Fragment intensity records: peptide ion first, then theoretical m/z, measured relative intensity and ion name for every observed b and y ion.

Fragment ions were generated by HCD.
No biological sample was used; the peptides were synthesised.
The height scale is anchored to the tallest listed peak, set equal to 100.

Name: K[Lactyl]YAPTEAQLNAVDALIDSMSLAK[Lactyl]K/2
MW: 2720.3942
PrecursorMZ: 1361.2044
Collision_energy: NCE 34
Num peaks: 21
147.113 8 y1
347.229 47 y2
364.187 42 b2
418.266 45 y3
435.224 100 b3
531.350 21 y4
618.382 36 y5
749.423 12 y6
762.367 11 b6
836.455 36 y7
951.482 28 y8
961.463 6 b8
1064.566 20 y9
1074.547 4 b9
1177.650 14 y10
1248.687 15 y11
1363.714 22 y12
1462.782 15 y13
1533.819 11 y14
1647.862 7 y15
1760.946 6 y16

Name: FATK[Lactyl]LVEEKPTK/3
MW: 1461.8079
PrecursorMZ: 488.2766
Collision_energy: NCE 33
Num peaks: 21
147.113 49 y1
219.113 36 b2
237.158 3 y4++
248.160 54 y2
260.642 2 b4++
301.679 2 y5++
320.160 3 b3
345.213 100 y3
415.735 7 y7++
472.277 9 y8++
473.308 32 y4
520.277 14 b4
572.335 24 y9++
602.351 30 y5
622.858 21 y10++
633.361 8 b5
658.377 18 y11++
731.393 79 y6
830.462 81 y7
943.546 80 y8
1143.662 10 y9

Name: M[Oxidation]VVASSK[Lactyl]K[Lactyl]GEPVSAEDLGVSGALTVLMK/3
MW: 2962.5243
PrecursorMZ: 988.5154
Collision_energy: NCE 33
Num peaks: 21
147.113 100 y1
247.111 31 b2
278.153 24 y2
346.180 49 b3
391.237 28 y3
417.217 18 b4
490.306 18 y4
504.249 10 b5
591.353 19 y5
791.397 9 b7
832.496 40 y8
919.528 57 y9
991.513 22 b8
1018.597 19 y10
1048.534 11 b9
1075.618 54 y11
1177.577 43 b10
1303.729 15 y13
1373.698 10 b12
1408.752 9 y27++
1432.772 11 y14

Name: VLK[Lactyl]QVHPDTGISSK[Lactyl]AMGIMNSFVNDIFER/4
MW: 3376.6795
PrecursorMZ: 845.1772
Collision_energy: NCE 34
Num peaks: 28
175.119 49 y1
213.160 18 b2
226.119 13 y3++
304.162 15 y2
413.276 27 b3
451.230 25 y3
564.314 50 y4
574.309 11 b10++
630.851 14 b11++
679.341 24 y5
717.883 10 b13++
777.462 31 b6
793.384 95 y6
817.941 13 b14++
853.460 12 b15++
892.452 94 y7
947.491 10 b17++
989.541 18 b8
1039.521 56 y8
1126.553 46 y9
1126.574 46 b20++
1147.611 21 b10
1240.596 100 y10
1260.695 27 b11
1347.727 18 b12
1371.636 82 y11
1434.759 37 b13
1541.742 14 y13

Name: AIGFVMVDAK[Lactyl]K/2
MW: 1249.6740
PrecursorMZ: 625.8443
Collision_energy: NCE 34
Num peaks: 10
147.113 6 y1
185.128 2 b2
242.150 100 b3
347.229 40 y2
382.205 3 y6++
389.218 56 b4
488.287 9 b5
763.402 83 y6
862.470 26 y7
1009.539 26 y8

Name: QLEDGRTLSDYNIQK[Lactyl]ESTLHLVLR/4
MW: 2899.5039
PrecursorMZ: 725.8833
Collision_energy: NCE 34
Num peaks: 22
175.119 34 y1
242.150 10 b2
288.203 15 y2
319.211 13 y5++
371.193 3 b3
375.753 3 y6++
387.271 14 y3
426.277 7 y7++
469.793 8 y8++
500.355 22 y4
534.314 4 y9++
634.342 100 y15+++
637.414 27 y5
750.498 12 y6
753.365 3 b13++
851.546 9 y7
909.471 9 b23+++
938.578 30 y8
1067.621 32 y9
1267.737 18 y10
1392.639 5 b12
1395.795 5 y11

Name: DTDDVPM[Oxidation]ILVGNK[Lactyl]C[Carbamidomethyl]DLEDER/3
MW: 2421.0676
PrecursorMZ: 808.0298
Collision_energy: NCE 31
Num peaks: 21
175.119 75 y1
217.082 61 b2
304.162 89 y2
332.109 26 b3
419.188 43 y3
447.136 100 b4
546.204 35 b5
548.231 17 y4
643.257 4 b6
654.280 3 y10++
661.315 35 y5
776.342 60 y6
790.292 9 b7
823.874 4 b14++
903.376 19 b8
1016.461 1 b9
1045.990 3 y17++
1115.529 4 b10
1286.593 2 b12
1307.553 7 y10
1486.709 2 b13

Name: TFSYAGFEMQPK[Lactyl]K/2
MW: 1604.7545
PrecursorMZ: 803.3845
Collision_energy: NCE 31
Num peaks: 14
147.113 17 y1
249.123 35 b2
336.155 9 b3
347.229 23 y2
444.282 100 y3
499.219 6 b4
570.256 1 b5
572.340 14 y4
832.423 6 y6
903.388 2 b8
1036.513 32 y8
1107.550 21 y9
1357.646 5 y11
1459.656 7 b12

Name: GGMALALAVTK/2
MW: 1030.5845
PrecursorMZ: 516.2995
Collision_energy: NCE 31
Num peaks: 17
115.050 3 b2
147.113 13 y1
246.091 52 b3
248.160 43 y2
266.179 1 y5++
317.128 41 b4
347.229 20 y3
358.239 4 y7++
418.266 33 y4
430.212 6 b5
501.249 7 b6
531.350 27 y5
602.387 100 y6
614.333 2 b7
715.471 59 y7
786.508 61 y8
917.549 3 y9